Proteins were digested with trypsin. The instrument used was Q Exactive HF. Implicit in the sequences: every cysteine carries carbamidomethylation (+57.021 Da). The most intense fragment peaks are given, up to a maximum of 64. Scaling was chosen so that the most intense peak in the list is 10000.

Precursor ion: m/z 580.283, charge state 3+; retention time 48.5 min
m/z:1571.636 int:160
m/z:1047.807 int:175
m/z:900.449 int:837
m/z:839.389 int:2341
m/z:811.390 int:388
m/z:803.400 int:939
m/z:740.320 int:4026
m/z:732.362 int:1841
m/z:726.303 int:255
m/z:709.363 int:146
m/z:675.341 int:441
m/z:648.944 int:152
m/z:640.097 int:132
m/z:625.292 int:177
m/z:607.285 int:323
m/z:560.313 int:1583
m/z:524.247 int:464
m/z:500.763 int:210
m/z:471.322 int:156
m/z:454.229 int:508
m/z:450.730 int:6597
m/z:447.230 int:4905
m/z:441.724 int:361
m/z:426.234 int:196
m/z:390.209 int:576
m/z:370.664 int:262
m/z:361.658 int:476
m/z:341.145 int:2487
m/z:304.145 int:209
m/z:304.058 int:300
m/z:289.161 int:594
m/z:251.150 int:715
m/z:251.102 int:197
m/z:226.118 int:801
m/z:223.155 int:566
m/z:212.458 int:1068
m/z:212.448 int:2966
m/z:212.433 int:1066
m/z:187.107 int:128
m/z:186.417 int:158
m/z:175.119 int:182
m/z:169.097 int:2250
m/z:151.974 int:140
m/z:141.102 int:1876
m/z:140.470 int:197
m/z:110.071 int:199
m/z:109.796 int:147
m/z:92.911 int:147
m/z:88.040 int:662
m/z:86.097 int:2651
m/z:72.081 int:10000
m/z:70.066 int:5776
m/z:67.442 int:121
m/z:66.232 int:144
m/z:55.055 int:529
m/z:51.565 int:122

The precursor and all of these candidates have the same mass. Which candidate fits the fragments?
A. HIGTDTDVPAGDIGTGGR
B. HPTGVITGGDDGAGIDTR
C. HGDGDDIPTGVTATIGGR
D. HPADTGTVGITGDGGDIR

A, sequence HIGTDTDVPAGDIGTGGR.

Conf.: 0.99
Fragment ions: 70.066 [imm(P)]; 72.081 [imm(V)]; 86.097 [imm(L/I)]; 88.040 [imm(D)]; 110.071 [imm(H)]; 141.102 [int PA-CO]; 169.097 [int PA]; 175.119 [y1]; 223.155 [a2]; 226.118 [int PAG]; 251.150 [b2]; 289.161 [y3]; 304.145 [b6-H2O(2+)]; 341.145 [int PAGD]; 361.658 [b7-H2O(2+)]; 370.664 [b7(2+)]; 390.209 [y4]; 441.724 [y10-H2O(2+)]; 447.230 [y5]; 450.730 [y10(2+)]; 454.229 [int PAGDI]; 524.247 [b5]; 560.313 [y6]; 607.285 [b6-H2O]; 625.292 [b6]; 675.341 [y7]; 732.362 [y8]; 740.320 [b7]; 803.400 [y9]; 811.390 [a8]; 839.389 [b8]; 900.449 [y10]